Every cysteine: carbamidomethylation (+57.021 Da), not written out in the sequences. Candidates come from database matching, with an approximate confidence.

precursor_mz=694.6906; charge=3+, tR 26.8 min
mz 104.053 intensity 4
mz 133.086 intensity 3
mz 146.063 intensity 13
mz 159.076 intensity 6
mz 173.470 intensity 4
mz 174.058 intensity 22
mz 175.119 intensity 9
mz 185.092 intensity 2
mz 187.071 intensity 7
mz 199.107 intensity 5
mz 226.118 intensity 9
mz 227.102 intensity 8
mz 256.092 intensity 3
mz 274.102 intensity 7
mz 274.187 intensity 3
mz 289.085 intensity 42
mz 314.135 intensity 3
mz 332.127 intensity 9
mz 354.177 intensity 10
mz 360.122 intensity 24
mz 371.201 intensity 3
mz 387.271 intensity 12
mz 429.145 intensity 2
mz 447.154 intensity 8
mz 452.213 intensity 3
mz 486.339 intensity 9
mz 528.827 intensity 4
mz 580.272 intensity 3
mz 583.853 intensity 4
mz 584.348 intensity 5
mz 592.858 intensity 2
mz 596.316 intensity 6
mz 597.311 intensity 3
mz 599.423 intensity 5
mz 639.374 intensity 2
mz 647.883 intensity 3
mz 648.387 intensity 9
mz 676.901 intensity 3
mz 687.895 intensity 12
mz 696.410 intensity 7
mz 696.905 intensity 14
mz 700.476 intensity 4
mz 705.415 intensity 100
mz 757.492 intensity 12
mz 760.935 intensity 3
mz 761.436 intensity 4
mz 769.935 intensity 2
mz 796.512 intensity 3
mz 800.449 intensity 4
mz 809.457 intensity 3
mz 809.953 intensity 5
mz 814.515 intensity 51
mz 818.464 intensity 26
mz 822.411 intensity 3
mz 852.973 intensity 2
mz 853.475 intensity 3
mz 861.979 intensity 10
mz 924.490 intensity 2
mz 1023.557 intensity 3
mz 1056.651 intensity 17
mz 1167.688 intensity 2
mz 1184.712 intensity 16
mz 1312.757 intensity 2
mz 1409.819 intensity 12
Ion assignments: 175.119 is y1, 274.187 is y2, 387.271 is y3, 486.339 is y4, 599.423 is y5, 700.476 is y6, 757.492 is y7, 814.515 is y8, 1056.651 is y9, 528.827 is y9++, 1184.712 is y10, 592.858 is y10++, 1312.757 is y11, 1409.819 is y12, 705.415 is y12++, 769.935 is y13++, 818.464 is y14++, 861.979 is y15++, 174.058 is b1, 289.085 is b2, 360.122 is b3, 447.154 is b4, 1167.688 is y10-NH3, 583.853 is y10-H2O++, 584.348 is y10-NH3++, 647.883 is y11-H2O++, 696.410 is y12-H2O++, 696.905 is y12-NH3++, 760.935 is y13-H2O++, 809.457 is y14-H2O++, 809.953 is y14-NH3++, 852.973 is y15-H2O++, 429.145 is b4-H2O, 146.063 is a1, 332.127 is a3, 159.076 is int. AS, 185.092 is int. SP, 187.071 is int. DA, 199.107 is int. PE-CO, 226.118 is int. PQ, 227.102 is int. PE, 256.092 is int. DAS-H2O, 274.102 is int. DAS, 314.135 is int. SPE, 354.177 is int. PQQ, 371.201 is int. QK(gg), 452.213 is int. PEPQ, 580.272 is int. PEPQQ, 596.316 is int. PQQK(gg), 822.411 is int. PEPQQK(gg), 104.053 is imm. M, 761.436 is y13-H2O++ M+1, 853.475 is y15-H2O++ M+1
Sequence: (ac)-MDASPEPQQK(gg)GGTLVLVR 99%
Formula: C88H148N26O30S; Source protein: Sulfate anion transporter 1 (Slc26a1, P58735); Protein's organism: Mus musculus; Neutral mass: 2081.050 Da

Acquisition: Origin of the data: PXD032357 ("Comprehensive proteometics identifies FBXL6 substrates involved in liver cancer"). Sample source (organism): Mus musculus. Conditions of this sample: material: liver tissue; health: hepatocellular carcinoma. Proteolytic enzyme: trypsin. The fragmentation method was HCD, and the measurements were made on Orbitrap Fusion.